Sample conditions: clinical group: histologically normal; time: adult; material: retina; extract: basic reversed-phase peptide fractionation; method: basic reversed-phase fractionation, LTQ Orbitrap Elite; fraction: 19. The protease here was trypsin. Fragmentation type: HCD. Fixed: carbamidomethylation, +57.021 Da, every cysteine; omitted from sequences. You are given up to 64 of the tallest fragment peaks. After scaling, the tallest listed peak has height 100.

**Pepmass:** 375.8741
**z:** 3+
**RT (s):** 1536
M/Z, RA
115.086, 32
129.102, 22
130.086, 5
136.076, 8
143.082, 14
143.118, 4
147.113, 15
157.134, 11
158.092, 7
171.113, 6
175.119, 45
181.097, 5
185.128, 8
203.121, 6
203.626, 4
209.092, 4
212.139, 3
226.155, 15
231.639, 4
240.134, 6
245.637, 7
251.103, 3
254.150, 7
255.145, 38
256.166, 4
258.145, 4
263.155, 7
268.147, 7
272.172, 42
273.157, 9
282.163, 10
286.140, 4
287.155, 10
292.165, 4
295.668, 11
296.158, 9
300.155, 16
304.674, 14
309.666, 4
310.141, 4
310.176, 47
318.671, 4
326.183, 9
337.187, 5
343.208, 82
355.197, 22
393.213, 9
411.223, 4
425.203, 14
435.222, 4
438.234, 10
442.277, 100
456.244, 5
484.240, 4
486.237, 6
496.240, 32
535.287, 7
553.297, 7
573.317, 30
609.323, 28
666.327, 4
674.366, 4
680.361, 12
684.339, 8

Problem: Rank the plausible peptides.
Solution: PKEPTMVAPR
ID confidence: high
Other possibilities: none in contention

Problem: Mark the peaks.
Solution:
y1+: 175.119
y2+: 272.172
y3+: 343.208
y4+: 442.277
y5+: 573.317
y6+: 674.366
b2+: 226.155
b3+: 355.197
b5+: 553.297
b6+: 684.339
y1-NH3+: 158.092
y2-NH3+: 255.145
y3-NH3+: 326.183
b3-H2O+: 337.187
b4-NH3+: 435.222
b5-H2O+: 535.287
b5-H2O++: 268.147
b6-H2O+: 666.327
int(VA-CO): 143.118
int(VA): 171.113
int(KE-H2O): 240.134
int(KE): 258.145
int(KEPT): 456.244